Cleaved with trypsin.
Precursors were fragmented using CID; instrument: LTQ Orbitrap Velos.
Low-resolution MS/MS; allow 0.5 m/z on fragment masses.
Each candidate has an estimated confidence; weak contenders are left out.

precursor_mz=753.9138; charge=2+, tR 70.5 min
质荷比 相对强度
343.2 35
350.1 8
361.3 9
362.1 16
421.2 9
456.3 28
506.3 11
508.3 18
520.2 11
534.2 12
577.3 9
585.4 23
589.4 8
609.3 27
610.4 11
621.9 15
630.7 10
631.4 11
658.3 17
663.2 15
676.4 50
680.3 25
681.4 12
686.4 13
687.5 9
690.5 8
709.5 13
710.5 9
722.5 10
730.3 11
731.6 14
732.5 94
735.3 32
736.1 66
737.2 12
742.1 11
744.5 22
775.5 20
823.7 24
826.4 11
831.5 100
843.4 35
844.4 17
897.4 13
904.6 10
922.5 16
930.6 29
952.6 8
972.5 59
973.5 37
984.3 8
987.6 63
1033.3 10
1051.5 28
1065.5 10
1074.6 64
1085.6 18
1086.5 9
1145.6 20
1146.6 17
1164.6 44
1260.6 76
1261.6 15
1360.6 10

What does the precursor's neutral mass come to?
With 1.00728 as the proton mass, (m/z − 1.00728) × 2 = 1505.813 Da.

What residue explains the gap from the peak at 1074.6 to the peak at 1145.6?
Observed difference: 71.0. Matching residue: alanine (A). Residue mass: 71.0.

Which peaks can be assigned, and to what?
343.2 -> y3 | 362.1 -> b3 | 456.3 -> y4 | 520.2 -> b5 | 577.3 -> b6 | 585.4 -> y5 | 658.3 -> b7-18 | 676.4 -> b7 | 732.5 -> y6 | 775.5 -> b8 | 831.5 -> y7 | 922.5 -> b9 | 930.6 -> y8 | 987.6 -> y9 | 1051.5 -> b10 | 1074.6 -> y10 | 1145.6 -> y11 | 1164.6 -> b11 | 1260.6 -> y12 | 1360.6 -> b13

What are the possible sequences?
1. FVDASGVVFELPVK (prob. 99%)

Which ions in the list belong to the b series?
b3, b5, b6, b7, b8, b9, b10, b11 and b13.